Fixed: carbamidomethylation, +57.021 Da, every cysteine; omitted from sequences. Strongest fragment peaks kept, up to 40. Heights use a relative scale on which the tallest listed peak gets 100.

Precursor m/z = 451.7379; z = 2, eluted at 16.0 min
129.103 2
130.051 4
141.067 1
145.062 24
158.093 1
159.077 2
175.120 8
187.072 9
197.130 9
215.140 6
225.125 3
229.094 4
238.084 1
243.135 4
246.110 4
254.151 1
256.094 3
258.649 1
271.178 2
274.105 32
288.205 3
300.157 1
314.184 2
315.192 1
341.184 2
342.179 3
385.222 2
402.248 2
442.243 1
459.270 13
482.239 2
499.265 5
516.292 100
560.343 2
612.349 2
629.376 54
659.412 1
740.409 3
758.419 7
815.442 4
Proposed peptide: SGELGGNLR
Confidence in the match: 0.99
Mods: none
Chemical formula: C36H63N13O14
Monoisotopic mass: 901.4617 Da
Bond coverage: 8 of 8
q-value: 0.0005
Residues whose order the peaks leave open: none
Fragment assignments: 145.062: b2, 158.093: y1-NH3, 159.077: GE-CO internal, 175.120: y1, 187.072: GE internal, 215.140: EL-CO internal, 225.125: EL-H2O internal, 229.094: GGN internal, 243.135: EL internal, 246.110: a3, 256.094: b3-H2O, 258.649: y5++, 271.178: y2-NH3, 274.105: b3, 288.205: y2, 300.157: GEL internal, 315.192: y6++, 342.179: LGGN internal, 385.222: y3-NH3, 402.248: y3, 442.243: y4-NH3, 459.270: y4, 499.265: y5-NH3, 516.292: y5, 612.349: y6-NH3, 629.376: y6, 740.409: y7-H2O, 758.419: y7, 815.442: y8

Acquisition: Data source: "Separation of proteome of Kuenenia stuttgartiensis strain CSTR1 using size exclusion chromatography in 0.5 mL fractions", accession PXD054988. Species of origin: Candidatus Kuenenia stuttgartensis. French press lysis, SEC (Superdex 200, 100 mM ammonium bicarbonate), GAPDH internal standard, DTT/IAA, trypsin digestion, C18 desalting, nano-LC-MS/MS on Orbitrap Fusion, 60 min gradient. Sample conditions: run type: fraction series; strain: CSTR1; material: cell extract; extract: size exclusion fraction F17 (0.5 mL); fraction: F17. Enzyme used for proteolysis: trypsin. The peptide ions were fragmented by HCD; the mass spectrometer was Orbitrap Fusion.